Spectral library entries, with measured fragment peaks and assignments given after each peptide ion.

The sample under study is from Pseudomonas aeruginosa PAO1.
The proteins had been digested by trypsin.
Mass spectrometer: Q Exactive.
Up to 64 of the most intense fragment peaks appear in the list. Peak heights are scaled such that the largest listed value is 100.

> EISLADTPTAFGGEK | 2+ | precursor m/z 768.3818
173.128 33 IS-CO internal
187.071 10 AD internal
187.107 7
197.128 28
201.123 31 IS internal
215.102 10
215.139 88 a2
225.123 20 b2-H2O
231.060 9
243.133 27 b2
246.181 11
258.108 23
272.159 9 SLA internal
277.118 8
286.139 7
288.119 7 ADT internal
294.144 27
302.098 23
312.154 65 b3-H2O
314.172 8
330.128 25
330.165 22 b3
355.123 7
357.212 11
373.134 58
375.223 13
379.233 15
383.193 7
387.185 8 SLAD internal
390.197 36 y4
397.244 14
401.159 17
401.214 10
406.160 12
407.228 10
425.238 23 b4-H2O
426.194 11
427.182 16
444.208 35
472.201 25
504.265 13
537.266 40 y5
592.224 9
608.305 17 y6
651.333 26
709.351 8 y7
721.265 10
780.374 13
806.402 96 y8
820.331 12
851.411 29
907.451 49 y9
966.439 74
1004.457 8
1022.476 62 y10
1065.507 100
1075.504 13 y11-H2O
1093.514 69 y11
1164.579 15
1206.589 14 y12
1207.609 12
1279.602 12
1293.631 36 y13
1394.639 9
Match probability: 99%

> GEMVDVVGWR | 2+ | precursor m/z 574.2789
159.076 19 a2
159.091 25 immonium W
169.097 4
169.133 6
170.060 7
175.118 26 y1
183.113 6
185.092 7
187.071 51 b2
201.123 15
203.120 25
213.087 8
215.103 4 VD internal
234.127 7
244.111 4
289.132 20
306.159 20
318.110 9 b3
343.233 19
346.145 5 MVD internal
418.219 25 y3
453.345 13
478.749 26
514.269 25
517.289 35 y4
527.323 31
587.327 21
616.356 41 y5
683.399 7
688.393 8
731.380 100 y6
801.479 10
813.448 8
830.454 52 y7
961.490 21 y8
1098.555 19
Match probability: 99%

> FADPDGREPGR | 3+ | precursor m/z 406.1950
158.093 12 y1-NH3
159.113 8
161.074 4
164.118 3
166.061 6
169.133 4
171.114 6
173.129 12
175.119 29 y1
191.118 25 a2
197.104 3
197.129 12
207.114 17
213.087 5 DP internal
215.140 13
216.135 8
217.137 13
218.813 3
219.113 5 b2
226.118 4
228.135 3
232.141 8 y2
235.119 7
237.135 4
244.094 5
244.131 5
249.097 4
261.157 13
329.194 21 y3
333.188 16
336.182 98 y6++
347.206 4
355.711 20
372.190 4
402.244 4
427.217 6
428.208 4
433.711 8 y8-NH3++
442.222 100 y8++
458.236 4 y4
496.254 5
499.738 7 y9++
507.241 5
535.260 15 y10++
546.285 6
555.249 7 PDGRE internal
567.295 19
573.353 25
605.316 5
606.307 7
609.299 12
617.331 5
623.316 18
643.343 16
710.343 26
746.385 6
769.364 6 y7-NH3
Match probability: 99%

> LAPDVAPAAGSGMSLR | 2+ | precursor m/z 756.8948
157.133 2 a2
169.097 2 AP internal
175.119 5 y1
185.092 5 PD-CO internal
185.128 2 b2
187.144 3
200.102 1 AAG internal
200.138 7
203.066 1
213.066 1
213.086 36 PD internal
215.139 1
223.107 7
230.113 1
262.150 18
284.123 5 APD internal
284.160 8
286.139 1 DVA internal
288.083 1
312.154 40 PDV internal
337.186 2
355.197 10
365.181 1
383.191 21 APDV internal
397.205 1 b4
426.234 1
454.230 3
468.283 4 a5
473.742 6 y10++
480.244 1 PDVAP internal
496.274 4 b5
509.258 1 y11++
521.231 16
539.317 2 a6
567.315 2 b6
614.340 1
634.319 9
650.333 1 y6
651.280 1
664.832 5 y14++
679.283 2
707.345 9 y7
745.350 2
762.370 3
778.384 9 y8
849.426 6 y9
890.430 4
929.456 2 y10-NH3
934.410 4
935.407 4
946.476 100 y10
1017.512 28 y11
1019.501 2
1047.484 4
1048.490 4
1098.575 12 y12-H2O
1116.578 8 y12
1120.489 2
1231.621 6 y13
1232.608 4
1328.649 5 y14
1453.894 1
Match probability: 98%

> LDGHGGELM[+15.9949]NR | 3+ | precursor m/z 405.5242
157.134 23
158.092 3 y1-NH3
159.077 6
167.093 8
175.119 31 y1
178.061 6
183.113 10
185.129 10
195.088 24
198.124 3
201.123 8 a2
226.119 18
264.110 3
272.135 11 y2-NH3
282.119 7
286.152 3
289.162 19 y2
292.104 19
303.178 3
305.669 20
310.115 31 DGH internal
314.182 100
325.187 6
355.173 3
367.136 7 DGHG internal
372.199 24 y3-CH4SO
402.246 34
424.158 3
424.212 3
425.263 7
433.217 27 y8-CH4SO++
436.198 15 y3
444.209 14
456.712 4
465.217 20 y8++
476.210 6
485.287 14 y4-CH4SO
493.727 3 y9++
510.235 15
513.280 8
519.241 21 y10-CH4SO++
524.331 3
525.202 5
530.305 42
537.244 6 b6
542.235 6 y10-H2O++
542.735 7 y10-H2O++ isotope
549.280 7 y4
551.244 10 y10++
553.201 7
610.329 5
627.358 89
638.284 5
648.281 3 b7-H2O
653.366 3
666.283 14 b7
671.345 18 y6-CH4SO
698.395 9
710.372 9
711.352 3
728.370 63 y7-CH4SO
735.347 8 y6
774.361 6 y7-H2O
792.366 33 y7
Match probability: 99%